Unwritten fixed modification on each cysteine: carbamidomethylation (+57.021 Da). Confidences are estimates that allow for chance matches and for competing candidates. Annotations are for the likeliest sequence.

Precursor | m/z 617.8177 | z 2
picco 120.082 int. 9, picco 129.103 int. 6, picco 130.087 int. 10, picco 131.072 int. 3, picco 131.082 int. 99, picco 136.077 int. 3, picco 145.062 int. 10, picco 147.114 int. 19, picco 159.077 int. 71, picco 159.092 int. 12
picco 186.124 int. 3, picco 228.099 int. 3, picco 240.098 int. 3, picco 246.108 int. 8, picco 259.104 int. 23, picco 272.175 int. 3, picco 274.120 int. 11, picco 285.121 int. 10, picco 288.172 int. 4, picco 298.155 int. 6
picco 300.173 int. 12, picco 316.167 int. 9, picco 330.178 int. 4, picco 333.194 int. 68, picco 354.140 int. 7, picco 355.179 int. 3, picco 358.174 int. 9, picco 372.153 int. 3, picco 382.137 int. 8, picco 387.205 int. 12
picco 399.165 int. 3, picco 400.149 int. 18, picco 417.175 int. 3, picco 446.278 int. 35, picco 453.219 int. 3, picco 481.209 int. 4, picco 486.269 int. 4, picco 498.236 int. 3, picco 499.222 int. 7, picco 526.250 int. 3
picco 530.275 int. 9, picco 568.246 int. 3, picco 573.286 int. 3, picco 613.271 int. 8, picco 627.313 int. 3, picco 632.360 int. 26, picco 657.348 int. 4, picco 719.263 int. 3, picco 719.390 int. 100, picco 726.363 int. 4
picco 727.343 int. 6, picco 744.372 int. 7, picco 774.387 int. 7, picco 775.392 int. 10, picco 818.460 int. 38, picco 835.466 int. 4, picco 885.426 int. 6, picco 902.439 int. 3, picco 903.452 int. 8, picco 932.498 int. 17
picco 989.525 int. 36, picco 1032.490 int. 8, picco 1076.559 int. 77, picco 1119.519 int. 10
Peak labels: 129.103 [y1-H2O], 130.087 [y1-NH3], 131.082 [a2], 145.062 [internal SG], 147.114 [y1], 159.077 [b2], 159.092 [imm. W], 228.099 [b3-H2O], 246.108 [b3], 259.104 [internal SGN], 272.175 [internal WL-CO], 274.120 [internal SW], 285.121 [b4-H2O], 300.173 [internal WL], 316.167 [y2-NH3], 333.194 [y2], 358.174 [internal SGNV], 387.205 [internal SWL], 399.165 [b5-H2O], 400.149 [b5-NH3], 417.175 [b5], 446.278 [y3], 498.236 [b6-H2O], 499.222 [b6-NH3], 530.275 [y9-NH3^2+], 573.286 [internal SWLW], 632.360 [y4], 719.390 [y5], 818.460 [y6], 902.439 [b9], 932.498 [y7], 989.525 [y8], 1076.559 [y9]
Suggested sequence: SASGNVSWLWK
Estimated confidence: 0.99
Mods: none
Molecular formula: C57H83N15O16
Precursor error: +5.4 ppm
Bonds covered: 9 of 10
Organism: Homo sapiens
Measured neutral mass: 1233.621 Da
Stretches of unproven order: S1-A2

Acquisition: The sample was obtained from Homo sapiens. Precursor fragmentation: HCD.